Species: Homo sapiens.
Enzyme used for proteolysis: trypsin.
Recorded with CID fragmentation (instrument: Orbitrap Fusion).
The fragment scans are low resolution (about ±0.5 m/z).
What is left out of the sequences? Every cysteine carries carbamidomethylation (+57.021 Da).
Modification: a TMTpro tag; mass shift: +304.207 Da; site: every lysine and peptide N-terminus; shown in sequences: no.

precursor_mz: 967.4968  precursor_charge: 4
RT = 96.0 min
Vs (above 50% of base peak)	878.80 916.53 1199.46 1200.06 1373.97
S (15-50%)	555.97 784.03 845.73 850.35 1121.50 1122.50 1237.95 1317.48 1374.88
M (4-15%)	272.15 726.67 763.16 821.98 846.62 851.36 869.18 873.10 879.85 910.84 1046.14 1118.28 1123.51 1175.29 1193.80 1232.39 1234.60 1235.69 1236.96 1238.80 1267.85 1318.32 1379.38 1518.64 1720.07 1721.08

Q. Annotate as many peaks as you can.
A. y2 +PR 272.15, y9 1121.50, y10 +I 1234.60, y13 +NAV 1518.64, y22++ 1379.38, b4++ 555.97, b10++ 873.10, b13++ +KGD 1175.29, b13+++ 784.03, b14++ +N 1232.39, b14+++ 821.98, b15++ +A 1267.85, b16++ +V 1317.48, b16+++ 878.80, b17++ +I 1373.97, b17+++ 916.53, b20+++ +PYE 1046.14, b24+++ 1199.46, b15+++ or y15++ 845.73, y9 M+1 1122.50, y10 M+1 1235.69

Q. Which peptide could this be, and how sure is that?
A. KEEDQASQGYKGDNAVIPYETDEDPR
Est. probability: 99%